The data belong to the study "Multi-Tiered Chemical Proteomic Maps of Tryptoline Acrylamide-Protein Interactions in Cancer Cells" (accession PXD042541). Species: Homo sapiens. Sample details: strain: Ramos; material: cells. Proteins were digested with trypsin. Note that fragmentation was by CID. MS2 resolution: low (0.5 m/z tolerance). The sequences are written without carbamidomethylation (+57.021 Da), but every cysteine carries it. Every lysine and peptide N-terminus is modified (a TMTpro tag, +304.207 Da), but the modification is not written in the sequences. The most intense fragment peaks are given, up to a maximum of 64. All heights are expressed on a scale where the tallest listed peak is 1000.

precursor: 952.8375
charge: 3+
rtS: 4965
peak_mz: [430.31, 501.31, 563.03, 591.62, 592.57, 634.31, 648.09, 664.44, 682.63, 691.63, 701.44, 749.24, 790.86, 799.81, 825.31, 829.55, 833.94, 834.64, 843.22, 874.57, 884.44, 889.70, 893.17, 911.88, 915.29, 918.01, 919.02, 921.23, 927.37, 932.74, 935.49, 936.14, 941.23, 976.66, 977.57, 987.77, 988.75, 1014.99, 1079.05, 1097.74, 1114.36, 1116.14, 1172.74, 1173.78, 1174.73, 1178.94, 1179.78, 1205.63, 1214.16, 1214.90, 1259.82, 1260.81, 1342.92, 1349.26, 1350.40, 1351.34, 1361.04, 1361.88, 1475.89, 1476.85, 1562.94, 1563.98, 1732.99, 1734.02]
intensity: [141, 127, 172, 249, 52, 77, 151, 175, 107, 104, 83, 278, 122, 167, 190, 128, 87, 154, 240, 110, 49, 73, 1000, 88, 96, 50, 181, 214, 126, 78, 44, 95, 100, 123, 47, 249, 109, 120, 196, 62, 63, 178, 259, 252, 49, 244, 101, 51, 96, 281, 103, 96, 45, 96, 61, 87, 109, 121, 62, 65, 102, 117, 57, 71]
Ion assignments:
- 430.31: y4
- 501.31: y5
- 563.03: b8^2+
- 591.62: b9^2+
- 648.09: b10^2+
- 664.44: b4
- 691.63: b11^2+
- 701.44: y7
- 749.24: b12^2+
- 799.81: b13^2+
- 829.55: y8
- 843.22: b14^2+
- 874.57: b6
- 935.49: y18^2+
- 941.23: b16^2+
- 976.66: y9
- 977.57: y9 isotope
- 987.77: b7
- 988.75: b7 isotope
- 1014.99: b17^2+
- 1079.05: b18^2+
- 1114.36: b19^2+
- 1172.74: y11
- 1178.94: b20^2+
- 1214.16: b21^2+
- 1259.82: y12
- 1260.81: y12 isotope
- 1342.92: y13-H2O
- 1475.89: y14
- 1476.85: y14 isotope
- 1562.94: y15
- 1563.98: y15 isotope
- 1732.99: y17
- 1734.02: y17 isotope
Peptide candidates:
#1 SNSAPLIHGLSDTSPVFQAEAPSAR	near certain, 99%
Modifications: only the fixed ones; Error: +5.9 ppm; Explained intensity: 51%; Bond coverage: 16 of 24; Protein match: PPP2R1A-PPP2R2A-interacting phosphatase regulator 1 (PABIR1, Q96E09); Order not shown by the fragments: S1-A4, P5-L6, P15-V16, P22-R25